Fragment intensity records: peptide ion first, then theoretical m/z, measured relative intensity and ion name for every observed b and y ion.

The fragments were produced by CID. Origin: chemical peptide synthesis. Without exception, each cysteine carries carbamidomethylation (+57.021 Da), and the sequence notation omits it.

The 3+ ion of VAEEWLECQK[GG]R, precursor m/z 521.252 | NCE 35
(696.322; 1.000) y9^2
(731.841; 0.690) y10^2
(631.801; 0.120) y8^2
(567.280; 0.110) y7^2
(171.113; 0.080) b2
(353.177; 0.080) y4^2
(474.240; 0.070) y6^2
(417.257; 0.060) y2
(705.346; 0.060) y4
(429.198; 0.050) b4
(728.361; 0.040) b6
(545.315; 0.030) y3
(615.277; 0.030) b5
(834.389; 0.030) y5
(857.404; 0.030) b7
(300.155; 0.020) b3
(417.698; 0.020) y5^2
(175.119; 0.010) y1

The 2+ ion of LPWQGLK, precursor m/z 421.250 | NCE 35
(364.708; 1.000) y6^2
(631.356; 0.210) y5
(728.409; 0.170) y6
(211.144; 0.050) b2
(316.182; 0.050) y5^2
(317.218; 0.020) y3
(445.277; 0.020) y4
(695.388; 0.020) b6
(147.113; 0.010) y1
(582.303; 0.010) b5

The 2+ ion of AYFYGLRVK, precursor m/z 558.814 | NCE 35
(441.763; 1.000) y7^2
(735.451; 0.870) y6
(572.388; 0.790) y5
(882.520; 0.580) y7
(523.295; 0.280) y8^2
(235.108; 0.250) b2
(382.176; 0.240) b3
(402.282; 0.110) y3
(970.515; 0.110) b8
(515.366; 0.100) y4
(871.446; 0.090) b7
(368.229; 0.050) y6^2
(246.181; 0.030) y2
(436.227; 0.020) b7^2
(485.761; 0.020) b8^2
(545.239; 0.020) b4
(602.261; 0.020) b5
(715.345; 0.020) b6

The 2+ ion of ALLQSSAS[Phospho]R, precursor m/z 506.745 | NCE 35
(414.684; 1.000) y7^2
(587.219; 0.930) y5
(298.213; 0.510) b3
(426.271; 0.430) b4
(828.361; 0.420) y7
(185.128; 0.300) b2
(500.186; 0.210) y4
(413.154; 0.200) y3
(715.277; 0.140) y6
(471.226; 0.120) y8^2
(600.335; 0.110) b6
(342.117; 0.090) y2
(175.119; 0.070) y1
(358.142; 0.050) y6^2
(671.372; 0.050) b7
(513.303; 0.040) b5
(838.371; 0.030) b8
(294.113; 0.020) y5^2

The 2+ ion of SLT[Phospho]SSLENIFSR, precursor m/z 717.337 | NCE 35
(669.286; 1.000) b6
(409.219; 0.750) y3
(636.346; 0.630) y5
(912.371; 0.500) b8
(765.389; 0.490) y6
(522.303; 0.380) y4
(878.473; 0.380) y7
(965.505; 0.370) y8
(1025.455; 0.220) b9
(1052.537; 0.210) y9
(262.151; 0.160) y2
(556.201; 0.160) b5
(1233.551; 0.150) y10
(382.137; 0.130) b3
(798.328; 0.110) b7
(526.772; 0.060) y9^2
(1259.556; 0.050) b11
(469.169; 0.040) b4
(483.256; 0.040) y8^2
(617.279; 0.040) y10^2
(439.740; 0.020) y7^2
(1172.523; 0.020) b10
(1346.635; 0.020) y11
(383.198; 0.010) y6^2

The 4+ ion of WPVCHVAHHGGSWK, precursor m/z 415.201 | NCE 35
(491.239; 1.000) y13^3
(404.696; 0.310) y7^2
(504.563; 0.120) b13^3
(425.705; 0.090) b7^2
(336.167; 0.080) y6^2
(440.215; 0.080) y8^2
(494.235; 0.080) b8^2
(458.888; 0.060) y12^3
(489.749; 0.060) y9^2
(534.267; 0.040) y5
(326.835; 0.030) y9^3
(383.208; 0.030) b3
(394.519; 0.030) b10^3
(638.294; 0.030) y11^2
(375.512; 0.020) b9^3
(390.187; 0.020) b6^2
(663.301; 0.020) b12^2
(340.652; 0.010) b5^2
(372.521; 0.010) y10^3
(420.224; 0.010) y3
(477.246; 0.010) y4
(558.278; 0.010) y10^2

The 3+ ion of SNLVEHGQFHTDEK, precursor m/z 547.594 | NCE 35
(683.313; 1.000) b12^2
(720.349; 0.350) y12^2
(663.807; 0.340) y11^2
(276.155; 0.150) y2
(614.273; 0.100) y10^2
(202.082; 0.070) b2
(315.166; 0.070) b3
(747.834; 0.040) b13^2
(481.222; 0.030) y8^2
(777.371; 0.030) y13^2
(369.182; 0.020) b7^2
(414.235; 0.020) b4
(492.230; 0.020) y4
(575.275; 0.020) b10^2

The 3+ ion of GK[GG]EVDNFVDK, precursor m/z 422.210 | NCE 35
(361.208; 1.000) y3
(508.277; 0.370) y4
(737.346; 0.310) y6
(452.712; 0.300) b7^2
(429.209; 0.230) b3
(262.140; 0.210) y2
(322.156; 0.200) b5^2
(379.177; 0.200) b6^2
(311.663; 0.190) y5^2
(622.320; 0.190) y5
(264.642; 0.140) b4^2
(300.167; 0.120) b2
(643.305; 0.120) b5
(254.642; 0.110) y4^2
(528.278; 0.090) b4
(369.177; 0.080) y6^2
(483.232; 0.070) y8^2
(559.759; 0.070) b9^2
(757.348; 0.070) b6
(147.113; 0.060) y1
(215.108; 0.060) b3^2
(502.246; 0.040) b8^2
(604.301; 0.010) y9^2
(836.415; 0.010) y7
(904.416; 0.010) b7

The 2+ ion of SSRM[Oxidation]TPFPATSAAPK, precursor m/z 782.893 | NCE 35
(1321.620; 1.000) b13
(742.409; 0.300) y8
(244.166; 0.230) y2
(823.377; 0.220) b7
(986.531; 0.150) y10
(1250.583; 0.140) b12
(661.314; 0.130) b13^2
(709.840; 0.110) b14^2
(315.203; 0.070) y3
(574.320; 0.070) y6
(1092.514; 0.070) b10
(473.272; 0.060) y5
(695.861; 0.060) y13^2
(739.377; 0.060) y14^2
(991.467; 0.060) b9
(1087.578; 0.050) y11
(579.255; 0.040) b5
(1234.614; 0.040) y12
(331.172; 0.030) b3
(386.240; 0.030) y4
(478.208; 0.030) b4
(625.795; 0.030) b12^2
(1179.546; 0.030) b11
(645.357; 0.020) y7
(920.429; 0.020) b8
(460.718; 0.010) b8^2
(496.237; 0.010) b9^2
(544.293; 0.010) y11^2
(546.761; 0.010) b10^2
(590.277; 0.010) b11^2
(676.308; 0.010) b6

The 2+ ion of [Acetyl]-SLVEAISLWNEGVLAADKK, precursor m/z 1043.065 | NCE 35
(1430.764; 1.000) y13
(542.282; 0.940) b5
(1230.648; 0.780) y11
(978.544; 0.620) y18^2
(471.245; 0.590) b4
(342.202; 0.470) b3
(522.788; 0.450) y10^2
(801.483; 0.420) y8
(930.525; 0.390) y9
(655.366; 0.380) b6
(390.235; 0.270) y3
(645.393; 0.270) y6
(1343.732; 0.270) y12
(1284.647; 0.250) b11
(772.428; 0.220) y14^2
(970.012; 0.220) b18^2
(1543.848; 0.220) y14
(922.002; 0.210) y17^2
(872.467; 0.190) y16^2
(744.461; 0.180) y7
(461.272; 0.150) y4
(1695.895; 0.150) b16
(742.398; 0.130) b7
(1614.885; 0.120) y15
(1939.017; 0.120) b18
(855.482; 0.100) b8
(532.309; 0.090) y5
(715.886; 0.090) y13^2
(1341.668; 0.090) b12
(1810.922; 0.090) b17
(615.828; 0.080) y11^2
(807.946; 0.070) y15^2
(1440.737; 0.060) b13
(1155.604; 0.050) b10
(1743.928; 0.050) y16
(672.370; 0.040) y12^2
(1956.080; 0.040) y18
(1044.568; 0.030) y10
(1624.858; 0.030) b15
(1842.996; 0.030) y17
(465.766; 0.020) y9^2

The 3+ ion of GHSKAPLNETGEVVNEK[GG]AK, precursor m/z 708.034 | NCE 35
(802.442; 1.000) y6
(660.831; 0.830) b13^2
(611.297; 0.770) b12^2
(988.495; 0.500) b18^2
(901.510; 0.400) y7
(964.508; 0.330) y17^2
(831.908; 0.320) b16^2
(1087.574; 0.290) y9
(518.265; 0.270) b10^2
(460.288; 0.260) y3
(691.389; 0.230) b7
(589.330; 0.200) y4
(952.977; 0.180) b17^2
(920.992; 0.170) y16^2
(594.815; 0.140) y10^2
(767.386; 0.140) b15^2
(821.426; 0.140) y14^2
(481.252; 0.110) b5
(856.944; 0.110) y15^2
(1030.553; 0.110) y8
(546.775; 0.100) b11^2
(544.291; 0.090) y9^2
(934.474; 0.090) b9
(451.259; 0.080) y7^2
(1188.622; 0.080) y10
(805.432; 0.070) b8
(703.373; 0.060) y5
(1035.522; 0.060) b10
(467.741; 0.050) b9^2
(659.336; 0.050) y11^2
(282.120; 0.040) b3
(578.305; 0.040) b6
(401.725; 0.030) y6^2
(1033.037; 0.030) y18^2
(1221.586; 0.030) b12
(218.150; 0.020) y2
(346.198; 0.020) b7^2
(403.219; 0.020) b8^2
(410.215; 0.020) b4
(515.780; 0.020) y8^2
(772.899; 0.020) y13^2
(1092.543; 0.020) b11
(1317.664; 0.020) y11

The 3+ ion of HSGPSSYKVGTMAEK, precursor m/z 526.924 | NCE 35
(721.353; 1.000) y14^2
(735.371; 0.807) y7
(636.302; 0.742) y6
(677.837; 0.709) y13^2
(716.300; 0.484) b7
(472.235; 0.323) b9^2
(432.236; 0.161) y8^2
(844.395; 0.161) b8
(225.098; 0.129) b2
(368.189; 0.097) y7^2
(513.768; 0.097) y9^2
(553.237; 0.097) b6
(579.281; 0.097) y5
(863.466; 0.097) y8
(500.746; 0.065) b10^2
(649.326; 0.065) y12^2
(347.193; 0.032) y3
(466.204; 0.032) b5
(478.233; 0.032) y4
(652.309; 0.032) b13^2

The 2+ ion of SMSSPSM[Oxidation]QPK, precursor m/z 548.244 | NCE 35
(703.344; 1.000) y6
(877.408; 0.980) y8
(439.208; 0.810) y8^2
(352.176; 0.460) y6^2
(219.080; 0.380) b2
(790.376; 0.350) y7
(306.112; 0.140) b3
(393.144; 0.110) b4
(244.166; 0.070) y2
(852.323; 0.070) b8
(395.692; 0.050) y7^2
(504.728; 0.050) y9^2
(606.292; 0.050) y5
(372.224; 0.030) y3
(519.260; 0.030) y4
(724.264; 0.020) b7
(490.197; 0.010) b5
(949.375; 0.010) b9

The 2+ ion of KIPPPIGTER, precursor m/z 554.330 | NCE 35
(433.740; 1.000) y8^2
(866.473; 0.250) y8
(490.282; 0.110) y9^2
(242.186; 0.030) b2
(769.420; 0.030) y7
(979.557; 0.030) y9
(385.214; 0.020) y7^2
(462.231; 0.020) y4
(336.687; 0.010) y6^2
(672.367; 0.010) y6